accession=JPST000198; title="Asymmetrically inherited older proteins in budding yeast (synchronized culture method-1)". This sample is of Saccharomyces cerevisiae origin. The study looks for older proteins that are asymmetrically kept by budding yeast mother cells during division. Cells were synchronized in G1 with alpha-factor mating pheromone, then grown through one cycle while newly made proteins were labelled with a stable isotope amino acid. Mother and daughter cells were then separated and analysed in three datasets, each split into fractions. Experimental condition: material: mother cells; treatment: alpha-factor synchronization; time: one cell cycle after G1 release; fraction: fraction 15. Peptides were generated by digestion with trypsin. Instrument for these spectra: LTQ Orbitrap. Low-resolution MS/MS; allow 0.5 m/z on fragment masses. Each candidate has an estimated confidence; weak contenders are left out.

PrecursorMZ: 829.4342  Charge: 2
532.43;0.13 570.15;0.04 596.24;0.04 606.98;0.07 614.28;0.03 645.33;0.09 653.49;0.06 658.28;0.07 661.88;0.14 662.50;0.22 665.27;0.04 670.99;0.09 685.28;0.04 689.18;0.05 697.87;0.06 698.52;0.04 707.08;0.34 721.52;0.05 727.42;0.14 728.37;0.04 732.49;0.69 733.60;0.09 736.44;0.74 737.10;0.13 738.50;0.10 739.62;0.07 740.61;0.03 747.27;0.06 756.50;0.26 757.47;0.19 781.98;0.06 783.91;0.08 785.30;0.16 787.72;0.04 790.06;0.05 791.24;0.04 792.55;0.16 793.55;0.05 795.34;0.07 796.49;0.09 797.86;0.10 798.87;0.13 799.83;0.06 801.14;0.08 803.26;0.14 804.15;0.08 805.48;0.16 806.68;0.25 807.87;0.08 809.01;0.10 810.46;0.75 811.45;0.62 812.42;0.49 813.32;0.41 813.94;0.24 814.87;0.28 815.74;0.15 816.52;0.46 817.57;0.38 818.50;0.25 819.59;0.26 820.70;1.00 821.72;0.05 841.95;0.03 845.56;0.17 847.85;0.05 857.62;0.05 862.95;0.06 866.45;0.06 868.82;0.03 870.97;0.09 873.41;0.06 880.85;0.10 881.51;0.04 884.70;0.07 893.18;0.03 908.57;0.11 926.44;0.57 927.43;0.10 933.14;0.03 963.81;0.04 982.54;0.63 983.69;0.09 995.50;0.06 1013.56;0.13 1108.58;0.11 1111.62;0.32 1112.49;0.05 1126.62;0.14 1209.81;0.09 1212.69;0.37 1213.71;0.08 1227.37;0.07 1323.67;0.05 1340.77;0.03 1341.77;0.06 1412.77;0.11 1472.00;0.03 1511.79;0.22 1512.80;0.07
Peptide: SVMQTEHISLTNAVK
Estimated confidence: 0.99
Not ruled out: n/a
Mods: none; Mass error: +2.0 ppm; Share of listed intensity explained: 44%; Cleavages seen: 12 of 14; Protein's organism: Saccharomyces cerevisiae; Observed mass: 1656.854 Da; Stretches of unproven order: S1-V2, T11-N12
Labelled peaks: 532.43 y5, 606.98 y11(2+), 645.33 y6, 658.28 b6-18, 670.99 y12(2+), 707.08 b13(2+), 732.49 y7, 733.60 y7 13C, 736.44 y13(2+), 756.50 b14(2+), 795.34 b7-18, 820.70 parent-18(2+), 845.56 y8, 926.44 b8, 927.43 b8 13C, 982.54 y9, 983.69 y9 13C, 995.50 b9-18, 1013.56 b9, 1108.58 b10-18, 1111.62 y10, 1112.49 y10 13C, 1126.62 b10, 1212.69 y11, 1213.71 y11 13C, 1340.77 y12, 1341.77 b12, 1412.77 b13, 1511.79 b14, 1512.80 b14 13C